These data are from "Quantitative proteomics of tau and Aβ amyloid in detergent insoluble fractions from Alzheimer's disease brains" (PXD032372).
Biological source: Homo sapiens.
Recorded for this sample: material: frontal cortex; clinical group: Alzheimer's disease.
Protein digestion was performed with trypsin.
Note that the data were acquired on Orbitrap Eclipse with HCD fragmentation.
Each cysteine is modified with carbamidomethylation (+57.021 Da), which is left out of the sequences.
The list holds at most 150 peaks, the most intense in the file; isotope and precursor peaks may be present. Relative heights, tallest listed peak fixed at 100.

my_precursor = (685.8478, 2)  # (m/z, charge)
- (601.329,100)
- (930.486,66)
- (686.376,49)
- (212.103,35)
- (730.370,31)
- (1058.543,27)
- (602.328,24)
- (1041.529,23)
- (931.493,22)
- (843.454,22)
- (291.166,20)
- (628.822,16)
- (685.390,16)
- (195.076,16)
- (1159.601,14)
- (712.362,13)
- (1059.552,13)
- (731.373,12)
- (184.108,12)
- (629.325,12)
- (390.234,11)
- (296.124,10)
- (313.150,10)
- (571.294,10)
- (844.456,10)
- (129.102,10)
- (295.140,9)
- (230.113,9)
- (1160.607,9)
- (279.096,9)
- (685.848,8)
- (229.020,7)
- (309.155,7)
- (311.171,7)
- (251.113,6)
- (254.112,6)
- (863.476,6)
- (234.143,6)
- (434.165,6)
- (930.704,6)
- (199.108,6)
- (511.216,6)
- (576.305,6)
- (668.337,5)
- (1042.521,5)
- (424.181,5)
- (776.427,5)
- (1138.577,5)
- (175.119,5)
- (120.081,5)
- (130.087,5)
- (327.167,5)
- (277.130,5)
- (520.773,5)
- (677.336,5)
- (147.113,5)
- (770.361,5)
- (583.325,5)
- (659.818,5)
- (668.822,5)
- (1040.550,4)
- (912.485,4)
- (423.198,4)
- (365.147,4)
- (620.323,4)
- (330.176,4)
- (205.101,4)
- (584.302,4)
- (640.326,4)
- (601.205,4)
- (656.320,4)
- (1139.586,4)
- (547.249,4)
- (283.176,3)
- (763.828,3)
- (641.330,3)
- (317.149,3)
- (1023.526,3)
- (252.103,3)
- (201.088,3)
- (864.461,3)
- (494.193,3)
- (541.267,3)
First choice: NPTQSLEPNVGSK (99%)
Chemical formula: C57H95N17O22; Monoisotopic mass: 1369.6838 Da; Precursor mass error: -2.0 ppm; Share of listed intensity explained: 74%; Backbone bonds with an ion: 11 of 12; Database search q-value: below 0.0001; Source protein: Protein FAM171B (FAM171B, Q6P995); Location: 480-492; Protein's organism: Homo sapiens; Residues the ladder does not order: P8-N9
What each peak is: 129.10 y(1)-H2O, 130.09 y(1)-NH3, 147.11 y(1), 184.11 a(2), 195.08 b(2)-NH3, 199.11 int. PT, 212.10 b(2), 230.11 int. TQ, 234.14 y(2), 291.17 y(3), 295.14 b(3)-H2O, 296.12 b(3)-NH3, 309.16 int. PTQ-H2O, 311.17 int. PNV, 313.15 b(3), 327.17 int. PTQ, 390.23 y(4), 423.20 b(4)-H2O, 424.18 b(4)-NH3, 511.22 b(5)-NH3, 520.77 y(10)-H2O++, 571.29 y(11)-H2O++, 583.33 y(6)-H2O, 584.30 y(6)-NH3, 601.33 y(6), 602.33 y(6) iso1, 628.82 y(12)++, 629.33 y(12)++ iso1, 656.32 int. PTQSLE, 677.34 precursor-NH3++, 685.85 precursor++, 712.36 y(7)-H2O, 730.37 y(7), 731.37 y(7) iso1, 770.36 b(7), 843.45 y(8), 844.46 y(8) iso1, 912.49 y(9)-H2O, 930.49 y(9), 931.49 y(9) iso1, 1041.53 y(10)-NH3, 1058.54 y(10), 1059.55 y(10) iso1, 1159.60 y(11), 1160.61 y(11) iso1